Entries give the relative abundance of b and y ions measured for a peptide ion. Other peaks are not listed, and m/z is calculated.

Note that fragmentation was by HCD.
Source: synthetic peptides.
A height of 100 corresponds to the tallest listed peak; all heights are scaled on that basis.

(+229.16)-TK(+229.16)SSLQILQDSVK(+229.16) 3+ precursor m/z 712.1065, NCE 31
Masse 376.276 Int. 31 y1+
Masse 475.344 Int. 15 y2+
Masse 488.316 Int. 15 b5++
Masse 552.345 Int. 92 b6++
Masse 562.376 Int. 38 y3+
Masse 608.887 Int. 100 b7++
Masse 665.429 Int. 85 b8++
Masse 677.403 Int. 54 y4+
Masse 729.458 Int. 46 b9++
Masse 786.972 Int. 54 b10++
Masse 805.462 Int. 54 y5+
Masse 830.488 Int. 15 b11++
Masse 918.546 Int. 38 y6+
Masse 1031.630 Int. 15 y7+
Masse 1103.682 Int. 15 b6+
Masse 1216.767 Int. 8 b7+

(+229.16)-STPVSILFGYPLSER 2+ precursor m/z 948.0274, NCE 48
Masse 175.119 Int. 68 y1+
Masse 304.162 Int. 9 y2+
Masse 317.202 Int. 100 b1+
Masse 391.194 Int. 11 y3+
Masse 418.250 Int. 62 b2+
Masse 504.278 Int. 4 y4+
Masse 515.303 Int. 3 b3+
Masse 601.330 Int. 24 y5+
Masse 614.371 Int. 25 b4+
Masse 701.403 Int. 45 b5+
Masse 764.394 Int. 4 y6+
Masse 814.487 Int. 17 b6+
Masse 821.415 Int. 8 y7+
Masse 927.571 Int. 8 b7+
Masse 968.484 Int. 6 y8+
Masse 1074.640 Int. 1 b8+
Masse 1081.568 Int. 5 y9+
Masse 1131.661 Int. 2 b9+
Masse 1194.652 Int. 2 y10+
Masse 1281.684 Int. 4 y11+
Masse 1477.805 Int. 5 y13+

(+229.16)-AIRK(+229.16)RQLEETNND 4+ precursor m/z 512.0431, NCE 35
Masse 134.045 Int. 12 y1+
Masse 248.088 Int. 6 y2+
Masse 404.608 Int. 1 b6+++
Masse 485.317 Int. 9 b8+++
Masse 528.331 Int. 19 b9+++
Masse 562.014 Int. 13 b10+++
Masse 600.028 Int. 100 b11+++
Masse 638.042 Int. 27 b12+++

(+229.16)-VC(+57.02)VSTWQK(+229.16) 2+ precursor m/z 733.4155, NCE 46
Masse 329.239 Int. 79 b1+
Masse 376.276 Int. 47 y1+
Masse 489.269 Int. 100 b2+
Masse 504.334 Int. 32 y2+
Masse 588.338 Int. 30 b3+
Masse 675.370 Int. 35 b4+
Masse 690.414 Int. 15 y3+
Masse 776.417 Int. 19 b5+
Masse 791.461 Int. 8 y4+
Masse 878.493 Int. 9 y5+
Masse 962.497 Int. 3 b6+
Masse 977.562 Int. 2 y6+
Masse 1090.555 Int. 1 b7+
Masse 1137.592 Int. 4 y7+

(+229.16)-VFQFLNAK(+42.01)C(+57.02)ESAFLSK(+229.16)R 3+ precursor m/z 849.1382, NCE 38
Masse 175.119 Int. 47 y1+
Masse 329.239 Int. 100 b1+
Masse 366.750 Int. 7 y4++
Masse 440.284 Int. 5 y5++
Masse 475.803 Int. 10 y6++
Masse 476.307 Int. 47 b2+
Masse 519.319 Int. 55 y7++
Masse 532.377 Int. 6 y2+
Masse 583.840 Int. 9 y8++
Masse 604.366 Int. 77 b3+
Masse 619.409 Int. 22 y3+
Masse 663.856 Int. 17 y9++
Masse 732.493 Int. 14 y4+
Masse 748.908 Int. 19 y10++
Masse 751.434 Int. 74 b4+
Masse 784.427 Int. 17 y11++
Masse 841.448 Int. 38 y12++
Masse 864.518 Int. 44 b5+
Masse 879.561 Int. 25 y5+
Masse 897.990 Int. 27 y13++
Masse 950.598 Int. 16 y6+
Masse 971.525 Int. 27 y14++
Masse 978.561 Int. 34 b6+
Masse 1035.554 Int. 18 y15++
Masse 1037.630 Int. 26 y7+
Masse 1049.598 Int. 35 b7+
Masse 1109.088 Int. 36 y16++
Masse 1166.673 Int. 18 y8+
Masse 1186.148 Int. 22 b16++
Masse 1219.704 Int. 21 b8+
Masse 1326.704 Int. 31 y9+
Masse 1567.846 Int. 8 y11+

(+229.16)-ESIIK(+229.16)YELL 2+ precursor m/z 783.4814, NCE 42
Masse 132.102 Int. 2 y1+
Masse 245.186 Int. 3 y2+
Masse 359.213 Int. 67 b1+
Masse 446.245 Int. 100 b2+
Masse 515.339 Int. 43 b5++
Masse 559.329 Int. 95 b3+
Masse 596.871 Int. 23 b6++
Masse 661.392 Int. 51 b7++
Masse 672.413 Int. 57 b4+
Masse 717.934 Int. 6 b8++
Masse 894.550 Int. 18 y5+
Masse 1007.634 Int. 13 y6+
Masse 1029.671 Int. 1 b5+
Masse 1120.718 Int. 3 y7+
Masse 1207.750 Int. 4 y8+

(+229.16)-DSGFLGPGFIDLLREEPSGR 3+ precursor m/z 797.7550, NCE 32
Masse 175.119 Int. 13 y1+
Masse 232.140 Int. 2 y2+
Masse 319.172 Int. 1 y3+
Masse 345.197 Int. 19 b1+
Masse 415.709 Int. 2 y7++
Masse 416.225 Int. 67 y4+
Masse 432.229 Int. 7 b2+
Masse 472.251 Int. 3 y8++
Masse 489.251 Int. 6 b3+
Masse 528.793 Int. 100 y9++
Masse 545.268 Int. 12 y5+
Masse 586.307 Int. 3 y10++
Masse 636.319 Int. 18 b4+
Masse 642.849 Int. 1 y11++
Masse 674.310 Int. 8 y6+
Masse 716.383 Int. 1 y12++
Masse 749.403 Int. 20 b5+
Masse 793.420 Int. 7 y14++
Masse 806.425 Int. 19 b6+
Masse 821.931 Int. 12 y15++
Masse 859.477 Int. 4 b14++
Masse 878.473 Int. 6 y16++
Masse 923.999 Int. 6 b15++
Masse 952.007 Int. 2 y17++
Masse 960.499 Int. 6 b8+
Masse 980.518 Int. 4 y18++
Masse 988.520 Int. 23 b16++
Masse 1024.034 Int. 9 y19++
Masse 1056.580 Int. 1 y9+
Masse 1080.562 Int. 1 b18++
Masse 1107.567 Int. 3 b9+
Masse 1109.073 Int. 5 b19++
Masse 1335.678 Int. 6 b11+

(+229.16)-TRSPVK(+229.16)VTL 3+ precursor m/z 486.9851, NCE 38
Masse 132.102 Int. 1 y1+
Masse 233.150 Int. 5 y2+
Masse 244.163 Int. 7 b2++
Masse 287.679 Int. 4 b3++
Masse 486.818 Int. 3 y7++
Masse 487.319 Int. 100 b2+
Masse 564.369 Int. 2 b6++
Masse 564.869 Int. 2 y8++
Masse 689.476 Int. 2 y4+
Masse 885.597 Int. 1 y6+

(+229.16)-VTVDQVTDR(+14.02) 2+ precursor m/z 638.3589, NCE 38
Masse 189.135 Int. 100 y1+
Masse 304.162 Int. 5 y2+
Masse 329.239 Int. 40 b1+
Masse 405.209 Int. 4 y3+
Masse 430.286 Int. 20 b2+
Masse 504.278 Int. 5 y4+
Masse 529.355 Int. 13 b3+
Masse 632.336 Int. 44 y5+
Masse 644.382 Int. 56 b4+
Masse 747.363 Int. 9 y6+
Masse 772.440 Int. 29 b5+
Masse 846.432 Int. 7 y7+
Masse 871.509 Int. 11 b6+
Masse 947.479 Int. 28 y8+
Masse 972.556 Int. 4 b7+
Masse 1087.583 Int. 16 b8+

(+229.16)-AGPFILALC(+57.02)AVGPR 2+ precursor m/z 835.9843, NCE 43
Masse 175.119 Int. 27 y1+
Masse 272.172 Int. 19 y2+
Masse 301.207 Int. 100 b1+
Masse 329.193 Int. 29 y3+
Masse 358.229 Int. 87 b2+
Masse 428.262 Int. 18 y4+
Masse 455.282 Int. 8 b3+
Masse 499.299 Int. 20 y5+
Masse 602.350 Int. 68 b4+
Masse 659.329 Int. 14 y6+
Masse 715.434 Int. 89 b5+
Masse 772.413 Int. 10 y7+
Masse 828.518 Int. 38 b6+
Masse 843.451 Int. 25 y8+
Masse 899.555 Int. 37 b7+
Masse 956.535 Int. 25 y9+
Masse 1012.639 Int. 15 b8+
Masse 1069.619 Int. 14 y10+
Masse 1172.670 Int. 8 b9+
Masse 1216.687 Int. 6 y11+
Masse 1243.707 Int. 4 b10+
Masse 1313.740 Int. 13 y12+
Masse 1370.761 Int. 21 y13+

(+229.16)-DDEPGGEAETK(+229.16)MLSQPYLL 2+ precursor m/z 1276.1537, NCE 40
Masse 245.186 Int. 5 y2+
Masse 345.197 Int. 29 b1+
Masse 460.224 Int. 100 b2+
Masse 505.302 Int. 4 y4+
Masse 589.267 Int. 46 b3+
Masse 686.319 Int. 4 b4+
Masse 743.341 Int. 5 b5+
Masse 794.399 Int. 15 b11++
Masse 800.362 Int. 5 b6+
Masse 859.919 Int. 11 b12++
Masse 916.461 Int. 6 b13++
Masse 929.405 Int. 9 b7+
Masse 959.977 Int. 6 b14++
Masse 1000.442 Int. 5 b8+
Masse 1024.006 Int. 4 b15++
Masse 1129.485 Int. 7 b9+
Masse 1230.532 Int. 3 b10+

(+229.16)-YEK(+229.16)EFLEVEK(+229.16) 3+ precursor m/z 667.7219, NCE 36
Masse 376.276 Int. 59 y1+
Masse 393.234 Int. 20 b1+
Masse 440.271 Int. 15 b3++
Masse 504.792 Int. 75 b4++
Masse 505.318 Int. 61 y2+
Masse 522.276 Int. 23 b2+
Masse 578.326 Int. 80 b5++
Masse 604.387 Int. 58 y3+
Masse 634.868 Int. 55 b6++
Masse 699.389 Int. 100 b7++
Masse 733.429 Int. 51 y4+
Masse 740.445 Int. 24 y8++
Masse 748.924 Int. 29 b8++
Masse 804.966 Int. 20 y9++
Masse 813.445 Int. 30 b9++
Masse 846.513 Int. 29 y5+
Masse 879.534 Int. 2 b3+
Masse 993.582 Int. 21 y6+
Masse 1008.577 Int. 6 b4+
Masse 1122.624 Int. 9 y7+
Masse 1155.645 Int. 5 b5+
Masse 1268.729 Int. 5 b6+
Masse 1397.772 Int. 9 b7+
Masse 1496.840 Int. 4 b8+
Masse 1625.883 Int. 2 b9+